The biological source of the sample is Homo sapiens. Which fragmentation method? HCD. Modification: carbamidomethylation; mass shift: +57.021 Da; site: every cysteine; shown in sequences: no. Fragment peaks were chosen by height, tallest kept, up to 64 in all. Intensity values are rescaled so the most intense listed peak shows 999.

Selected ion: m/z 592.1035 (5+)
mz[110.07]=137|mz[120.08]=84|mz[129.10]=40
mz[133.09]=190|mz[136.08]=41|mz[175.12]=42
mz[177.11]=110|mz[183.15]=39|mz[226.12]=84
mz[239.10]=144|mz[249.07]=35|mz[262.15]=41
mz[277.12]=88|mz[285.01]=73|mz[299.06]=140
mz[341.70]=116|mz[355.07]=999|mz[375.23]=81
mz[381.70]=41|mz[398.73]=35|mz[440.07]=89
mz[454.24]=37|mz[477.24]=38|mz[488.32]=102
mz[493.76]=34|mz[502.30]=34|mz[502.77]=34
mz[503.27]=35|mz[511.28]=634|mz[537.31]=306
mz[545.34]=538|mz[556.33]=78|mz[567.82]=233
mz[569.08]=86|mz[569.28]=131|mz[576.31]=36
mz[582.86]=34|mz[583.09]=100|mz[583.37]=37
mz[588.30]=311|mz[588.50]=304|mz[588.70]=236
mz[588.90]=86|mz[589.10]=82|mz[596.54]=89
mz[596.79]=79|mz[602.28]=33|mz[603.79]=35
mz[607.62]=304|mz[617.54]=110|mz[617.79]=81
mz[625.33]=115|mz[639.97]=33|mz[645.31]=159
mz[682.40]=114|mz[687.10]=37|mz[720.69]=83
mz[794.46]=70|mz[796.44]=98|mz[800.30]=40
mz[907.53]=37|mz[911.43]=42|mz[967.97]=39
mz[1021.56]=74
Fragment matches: 110.07 = imm(H), 136.08 = imm(Y), 175.12 = y1, 262.15 = y2, 341.70 = y6(2+), 375.23 = y3, 398.73 = y7(2+), 454.24 = y8-NH3(2+), 488.32 = y4, 502.77 = y9-NH3(2+), 511.28 = y9(2+), 545.34 = y5, 567.82 = y10(2+), 588.70 = precursor-NH3(5+), 588.90 = precursor-NH3(5+) 13C, 589.10 = precursor-NH3(5+) 13C2, 625.33 = y11(2+), 682.40 = y6, 796.44 = y7, 1021.56 = y9
Matches:
* LAALVMTSYSPVGSLGCDLPQNHGLLSR: 90%
Precursor mass error: -4.6 ppm
Matched intensity: 37%
Bonds covered: 10 of 27
Source protein: Interferon omega-1 (IFNW1, P05000)
Species: Homo sapiens
Precursor neutral mass: 2955.481 Da
Order not fixed by the main ion series: L1-C17, P20-Q21